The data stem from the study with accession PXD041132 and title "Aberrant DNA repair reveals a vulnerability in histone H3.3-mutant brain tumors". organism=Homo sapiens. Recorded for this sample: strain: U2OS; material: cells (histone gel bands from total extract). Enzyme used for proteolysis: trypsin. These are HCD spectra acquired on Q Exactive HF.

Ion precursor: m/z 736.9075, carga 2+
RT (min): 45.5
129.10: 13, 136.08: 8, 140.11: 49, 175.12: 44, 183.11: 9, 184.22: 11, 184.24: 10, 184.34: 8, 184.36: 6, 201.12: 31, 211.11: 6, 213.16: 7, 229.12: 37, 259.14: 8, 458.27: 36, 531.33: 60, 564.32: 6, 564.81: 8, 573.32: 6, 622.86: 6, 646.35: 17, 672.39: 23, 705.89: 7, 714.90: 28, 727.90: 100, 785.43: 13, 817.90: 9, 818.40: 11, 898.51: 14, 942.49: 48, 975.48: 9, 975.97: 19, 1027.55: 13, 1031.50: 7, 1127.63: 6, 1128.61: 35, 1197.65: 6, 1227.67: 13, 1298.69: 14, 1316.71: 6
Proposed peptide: EVVTEIRDK(prop)ATR
Estimated confidence: strong, 90%
Other possibilities: none in contention
Mods: propionylation on K9
Chemical formula: C62H109N19O22
Error: +0.7 ppm
Intensity explained: 72%
Protein's organism: Homo sapiens
Ions assigned: 175.12 (y1) | 531.33 (y4) | 646.35 (y5) | 458.27 (y7^2) | 573.32 (y9^2) | 622.86 (y10^2) | 672.39 (y11^2) | 229.12 (b2) | 942.49 (b8) | 1197.65 (b10) | 1298.69 (b11) | 259.14 (y2-NH3) | 785.43 (y6-NH3) | 898.51 (y7-NH3) | 1027.55 (y8-NH3) | 1127.63 (y9-H2O) | 1128.61 (y9-NH3) | 564.32 (y9-H2O^2) | 564.81 (y9-NH3^2) | 1227.67 (y10-NH3) | 211.11 (b2-H2O) | 201.12 (a2) | 727.90 (precursor-H2O^2)